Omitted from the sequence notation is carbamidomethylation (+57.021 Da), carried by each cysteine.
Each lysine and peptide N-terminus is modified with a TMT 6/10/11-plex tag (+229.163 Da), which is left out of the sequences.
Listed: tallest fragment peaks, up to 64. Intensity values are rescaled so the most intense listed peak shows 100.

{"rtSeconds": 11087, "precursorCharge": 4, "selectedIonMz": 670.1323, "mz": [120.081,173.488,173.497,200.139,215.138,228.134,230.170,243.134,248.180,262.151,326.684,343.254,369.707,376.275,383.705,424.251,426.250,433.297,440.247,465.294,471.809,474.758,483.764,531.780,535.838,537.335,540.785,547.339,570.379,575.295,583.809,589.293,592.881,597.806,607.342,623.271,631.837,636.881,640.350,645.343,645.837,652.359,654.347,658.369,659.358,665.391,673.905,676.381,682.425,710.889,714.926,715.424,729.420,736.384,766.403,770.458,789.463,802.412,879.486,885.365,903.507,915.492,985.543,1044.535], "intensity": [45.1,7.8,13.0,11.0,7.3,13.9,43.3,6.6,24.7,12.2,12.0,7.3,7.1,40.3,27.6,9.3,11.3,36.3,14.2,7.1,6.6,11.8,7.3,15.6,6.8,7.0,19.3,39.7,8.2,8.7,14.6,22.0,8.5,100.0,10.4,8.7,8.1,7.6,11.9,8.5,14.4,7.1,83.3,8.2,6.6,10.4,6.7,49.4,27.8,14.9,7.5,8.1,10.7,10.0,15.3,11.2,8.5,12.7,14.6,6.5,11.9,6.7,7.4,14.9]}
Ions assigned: 376.275 (y1 +K), 433.297 (y2 +G), 547.339 (y3 +N), 676.381 (y4 +E), 789.463 (y5 +I), 903.507 (y6 +N), 424.251 (b2 +GH), 537.335 (b3 +L), 652.359 (b4 +D), 326.684 (b4^2), 766.403 (b5 +N), 383.705 (b5^2), 879.486 (b6 +I), 440.247 (b6^2), 483.764 (b7^2 +S), 540.785 (b8^2 +N), 597.806 (b9^2 +N), 654.347 (b10^2 +L), 710.889 (b11^2 +L), 658.369 (y4-H2O), 659.358 (y4-NH3), 474.758 (b7-H2O^2), 531.780 (b8-H2O^2), 589.293 (b9-NH3^2), 645.343 (b10-H2O^2), 645.837 (b10-NH3^2), 200.139 (NI-CO internal), 215.138 (IE-CO internal), 228.134 (NI internal), 243.134 (IE internal), 230.170 (tag ion)
Matches:
1. GHLDNISNNLLIGAINIENGK (near certain, 99%)
Explained intensity: 65%
Backbone bonds with an ion: 16 of 20
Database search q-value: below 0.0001
Source protein: Aconitate hydratase, mitochondrial (ACO2, A0A0B8RTA5)
Position in protein: 608-628
Taxon: Sus scrofa
Precursor neutral mass: 2676.500 Da
Order taken from the database: G1-H2, I12-I15

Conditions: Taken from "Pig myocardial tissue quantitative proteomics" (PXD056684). In terms of species, the sample is from Sus scrofa domesticus. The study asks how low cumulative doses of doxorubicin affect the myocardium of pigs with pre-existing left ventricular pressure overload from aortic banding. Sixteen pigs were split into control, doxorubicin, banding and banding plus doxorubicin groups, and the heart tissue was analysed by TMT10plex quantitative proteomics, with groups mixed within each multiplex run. Recorded for this sample: strain: Large White; material: myocardial tissue. Cleaved with trypsin. Spectra were acquired by HCD fragmentation; the instrument was Orbitrap Fusion.